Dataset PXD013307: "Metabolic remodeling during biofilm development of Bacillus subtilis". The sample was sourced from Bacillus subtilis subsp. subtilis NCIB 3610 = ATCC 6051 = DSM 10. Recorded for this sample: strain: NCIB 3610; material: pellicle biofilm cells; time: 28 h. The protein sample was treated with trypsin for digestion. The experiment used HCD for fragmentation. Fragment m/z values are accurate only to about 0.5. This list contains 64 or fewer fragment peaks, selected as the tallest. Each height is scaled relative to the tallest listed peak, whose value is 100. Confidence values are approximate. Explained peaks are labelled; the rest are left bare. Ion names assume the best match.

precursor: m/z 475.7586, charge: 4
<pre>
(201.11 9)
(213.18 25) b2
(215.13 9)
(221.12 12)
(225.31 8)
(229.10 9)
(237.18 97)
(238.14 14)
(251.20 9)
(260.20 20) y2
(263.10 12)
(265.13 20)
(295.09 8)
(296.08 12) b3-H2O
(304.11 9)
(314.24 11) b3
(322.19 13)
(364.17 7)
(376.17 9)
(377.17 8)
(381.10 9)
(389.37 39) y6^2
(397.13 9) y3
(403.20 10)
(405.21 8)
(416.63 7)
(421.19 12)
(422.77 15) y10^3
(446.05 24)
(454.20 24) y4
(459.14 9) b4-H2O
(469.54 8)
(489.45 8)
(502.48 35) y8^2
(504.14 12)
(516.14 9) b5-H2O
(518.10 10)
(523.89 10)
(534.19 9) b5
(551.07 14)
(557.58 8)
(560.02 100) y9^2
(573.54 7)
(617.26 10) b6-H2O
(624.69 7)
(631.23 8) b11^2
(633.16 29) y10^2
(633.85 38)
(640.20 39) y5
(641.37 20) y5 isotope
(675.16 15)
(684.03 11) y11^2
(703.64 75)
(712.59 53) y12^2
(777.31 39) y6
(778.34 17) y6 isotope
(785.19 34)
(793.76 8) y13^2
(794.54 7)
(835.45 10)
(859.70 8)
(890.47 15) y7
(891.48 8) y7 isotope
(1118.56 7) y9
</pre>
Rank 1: VITYGTFDLLHWGHIK
Match confidence: 99%
Molecular formula: C92H134N22O22 | Precursor error: +0.5 ppm | Share of listed intensity explained: 49% | Precursor neutral mass: 1899.005 Da | Order taken from the database: V1-I2, I15-K16